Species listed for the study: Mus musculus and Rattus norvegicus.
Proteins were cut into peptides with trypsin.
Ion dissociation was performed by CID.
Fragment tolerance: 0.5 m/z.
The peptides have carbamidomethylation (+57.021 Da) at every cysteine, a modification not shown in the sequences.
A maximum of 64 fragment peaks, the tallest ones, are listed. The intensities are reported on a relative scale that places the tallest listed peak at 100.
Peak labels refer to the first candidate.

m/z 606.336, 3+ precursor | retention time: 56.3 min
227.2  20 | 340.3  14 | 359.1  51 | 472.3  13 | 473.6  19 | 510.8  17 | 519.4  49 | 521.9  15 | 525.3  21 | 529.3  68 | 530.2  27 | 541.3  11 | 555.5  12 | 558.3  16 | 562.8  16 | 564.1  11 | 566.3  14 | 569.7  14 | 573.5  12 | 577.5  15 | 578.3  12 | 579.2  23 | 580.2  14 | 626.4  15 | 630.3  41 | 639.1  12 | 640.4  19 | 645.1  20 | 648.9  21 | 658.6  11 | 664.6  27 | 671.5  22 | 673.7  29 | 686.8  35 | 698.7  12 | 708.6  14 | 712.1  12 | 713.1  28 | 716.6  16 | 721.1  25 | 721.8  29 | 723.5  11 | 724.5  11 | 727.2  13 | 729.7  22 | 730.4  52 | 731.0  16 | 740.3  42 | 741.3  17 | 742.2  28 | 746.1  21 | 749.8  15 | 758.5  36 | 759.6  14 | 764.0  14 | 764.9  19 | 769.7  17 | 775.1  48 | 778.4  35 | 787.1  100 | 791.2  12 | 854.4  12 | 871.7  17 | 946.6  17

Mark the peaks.
y3	359.1
y4	472.3
y5	529.3
y6	630.3
y7	758.5
y8	871.7
b2	227.2
b3	340.3
b8	946.6
b11++	645.1
b12++	673.7
b14++	778.4
y5 13C	530.2
y7 13C	759.6

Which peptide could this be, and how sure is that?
{"LLIYNTNNLQTGIPSR": 0.99}

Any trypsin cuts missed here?
No missed cleavages.

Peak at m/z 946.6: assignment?
Peak at m/z 946.6, assigned b8: the first 8 residues (LLIYNTNN), charge 1+.